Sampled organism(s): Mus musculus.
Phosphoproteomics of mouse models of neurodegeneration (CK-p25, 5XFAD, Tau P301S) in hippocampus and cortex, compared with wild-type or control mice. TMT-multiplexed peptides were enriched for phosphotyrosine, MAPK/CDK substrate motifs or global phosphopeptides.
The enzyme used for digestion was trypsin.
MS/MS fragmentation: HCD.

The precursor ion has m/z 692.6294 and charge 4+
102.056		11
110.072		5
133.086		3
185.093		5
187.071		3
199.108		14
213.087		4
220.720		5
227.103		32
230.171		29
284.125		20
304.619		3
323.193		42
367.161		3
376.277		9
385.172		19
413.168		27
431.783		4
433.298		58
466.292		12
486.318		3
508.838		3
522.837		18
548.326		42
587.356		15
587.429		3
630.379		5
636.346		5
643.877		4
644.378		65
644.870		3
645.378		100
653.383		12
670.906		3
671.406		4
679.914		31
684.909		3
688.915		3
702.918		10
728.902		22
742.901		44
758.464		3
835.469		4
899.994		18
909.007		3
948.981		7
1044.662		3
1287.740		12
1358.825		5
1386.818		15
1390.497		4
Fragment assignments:
376.277 y1 +K[TMT6plex]
433.298 y2 +G
548.326 y3 +D
645.378 y4 +P
323.193 y4^2+
758.464 y5 +L
587.429 b1 +[TMT6plex]-K[TMT6plex]
431.783 b3^2+ +QF
636.346 b6^2+ +S[Phospho]LE
742.901 b8^2+ +NV
948.981 b12^2+
466.292 b4-98^2+
1044.662 b5-98
522.837 b5-98^2+
587.356 b6-98^2+
1287.740 b7-98
644.378 b7-98^2+
1386.818 b8-98
835.469 b11-98^2+
899.994 b12-98^2+
185.093 int(PD-28)
187.071 int(EG)
199.108 int(PE-28)
213.087 int(PD)
227.103 int(PE)
284.125 int(PEG)
413.168 int(PEGE)
102.056 imm E
230.171 cleaved tag
Hits:
1) [TMT6plex]-K[TMT6plex]QFS[Phospho]LENVPEGELLPDGK[TMT6plex]: very high
Chemical formula: C113[13C]12H203N25[15N]3O39P
Matched intensity: 80%
Bond coverage: 10 of 17
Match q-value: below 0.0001
Organism: Mus musculus
Precursor neutral mass: 2766.488 Da